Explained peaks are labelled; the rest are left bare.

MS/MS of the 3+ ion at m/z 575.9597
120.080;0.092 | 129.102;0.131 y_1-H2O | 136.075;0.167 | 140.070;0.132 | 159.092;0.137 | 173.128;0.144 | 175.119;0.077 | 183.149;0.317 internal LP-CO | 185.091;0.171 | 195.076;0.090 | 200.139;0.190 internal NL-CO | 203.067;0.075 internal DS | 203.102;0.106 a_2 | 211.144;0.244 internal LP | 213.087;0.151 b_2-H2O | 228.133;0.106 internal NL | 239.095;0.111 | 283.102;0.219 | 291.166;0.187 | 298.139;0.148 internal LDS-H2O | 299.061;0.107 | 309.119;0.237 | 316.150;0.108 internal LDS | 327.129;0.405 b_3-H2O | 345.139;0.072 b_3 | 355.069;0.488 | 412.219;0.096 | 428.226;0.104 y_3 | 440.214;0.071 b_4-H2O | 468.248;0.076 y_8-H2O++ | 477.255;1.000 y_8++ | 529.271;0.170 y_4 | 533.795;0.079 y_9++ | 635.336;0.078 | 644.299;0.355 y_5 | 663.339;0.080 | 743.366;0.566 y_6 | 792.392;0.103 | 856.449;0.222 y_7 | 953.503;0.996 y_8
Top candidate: ETNLDSLPLVDTH(cam)SK [tentative, 40%] or ETNLDSLPLVDTHSK(cam) [speculative, 15%]

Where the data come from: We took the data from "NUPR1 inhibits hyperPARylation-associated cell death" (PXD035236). Organism: Homo sapiens. Experimental condition: strain: MiaPaCa-2; material: cell lysate immunoprecipitate; genotype: Flag-NUPR1 overexpression; treatment: glucose starvation; time: 24 h; extract: anti-Flag immunoprecipitation. Protease used: trypsin. Tandem mass spectra were obtained on Q Exactive Plus by means of HCD fragmentation.